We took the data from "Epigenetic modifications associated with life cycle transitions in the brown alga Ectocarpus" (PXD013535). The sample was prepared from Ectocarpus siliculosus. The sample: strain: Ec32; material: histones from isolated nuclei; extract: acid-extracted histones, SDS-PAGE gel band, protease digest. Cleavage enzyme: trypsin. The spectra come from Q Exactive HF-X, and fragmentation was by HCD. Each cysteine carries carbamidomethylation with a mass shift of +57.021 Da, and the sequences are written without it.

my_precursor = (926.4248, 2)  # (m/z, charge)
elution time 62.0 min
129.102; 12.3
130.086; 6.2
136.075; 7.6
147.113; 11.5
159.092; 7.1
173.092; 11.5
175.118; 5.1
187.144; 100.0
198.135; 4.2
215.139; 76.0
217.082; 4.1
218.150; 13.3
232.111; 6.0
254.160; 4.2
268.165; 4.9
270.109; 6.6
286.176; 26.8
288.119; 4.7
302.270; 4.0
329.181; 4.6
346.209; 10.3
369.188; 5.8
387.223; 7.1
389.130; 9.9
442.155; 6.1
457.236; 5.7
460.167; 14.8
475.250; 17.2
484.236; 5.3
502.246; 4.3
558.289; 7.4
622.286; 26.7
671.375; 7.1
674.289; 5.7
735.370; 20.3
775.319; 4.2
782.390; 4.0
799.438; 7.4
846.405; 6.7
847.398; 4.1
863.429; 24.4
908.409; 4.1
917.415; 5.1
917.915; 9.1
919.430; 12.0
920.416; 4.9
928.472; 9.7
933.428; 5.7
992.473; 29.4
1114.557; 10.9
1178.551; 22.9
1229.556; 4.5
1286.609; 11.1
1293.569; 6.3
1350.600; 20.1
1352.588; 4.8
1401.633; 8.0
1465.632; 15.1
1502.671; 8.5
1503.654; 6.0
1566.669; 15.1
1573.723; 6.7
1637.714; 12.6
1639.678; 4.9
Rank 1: TLATDGDWEQLM[+15.9949]EQAK (very high)
PTMs: oxidation on M12 | Chemical formula: C78H122N20O30S | Precursor mass error: -0.3 ppm | Cleavages seen: 14 of 15 | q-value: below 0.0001 | Residues whose order the peaks leave open: T1-L2
Assignments:
129.102; 12.3 y1-H2O
130.086; 6.2 y1-NH3
136.075; 7.6 ?
147.113; 11.5 y1
159.092; 7.1 immonium W
173.092; 11.5 internal AT
175.118; 5.1 ?
187.144; 100.0 a2
198.135; 4.2 ?
215.139; 76.0 b2
217.082; 4.1 internal TD
218.150; 13.3 y2
232.111; 6.0 ?
254.160; 4.2 ?
268.165; 4.9 b3-H2O
270.109; 6.6 internal ATD-H2O
286.176; 26.8 b3
288.119; 4.7 internal ATD
302.270; 4.0 ?
329.181; 4.6 y3-NH3
346.209; 10.3 y3
369.188; 5.8 ?
387.223; 7.1 b4
389.130; 9.9 internal TDGD
442.155; 6.1 ?
457.236; 5.7 y4-H2O
460.167; 14.8 ?
475.250; 17.2 y4
484.236; 5.3 b5-H2O
502.246; 4.3 b5
558.289; 7.4 y5-CH4SO
622.286; 26.7 y5
671.375; 7.1 y6-CH4SO
674.289; 5.7 ?
735.370; 20.3 y6
775.319; 4.2 y13-NH3(2+)
782.390; 4.0 ?
799.438; 7.4 ?
846.405; 6.7 y7-NH3
847.398; 4.1 ?
863.429; 24.4 y7
908.409; 4.1 ?
917.415; 5.1 prec-H2O(2+)
917.915; 9.1 prec-NH3(2+)
919.430; 12.0 ?
920.416; 4.9 ?
928.472; 9.7 y8-CH4SO
933.428; 5.7 ?
992.473; 29.4 y8
1114.557; 10.9 y9-CH4SO
1178.551; 22.9 y9
1229.556; 4.5 ?
1286.609; 11.1 y11-CH4SO
1293.569; 6.3 y10
1350.600; 20.1 y11
1352.588; 4.8 ?
1401.633; 8.0 y12-CH4SO
1465.632; 15.1 y12
1502.671; 8.5 y13-CH4SO
1503.654; 6.0 ?
1566.669; 15.1 y13
1573.723; 6.7 y14-CH4SO
1637.714; 12.6 y14
1639.678; 4.9 ?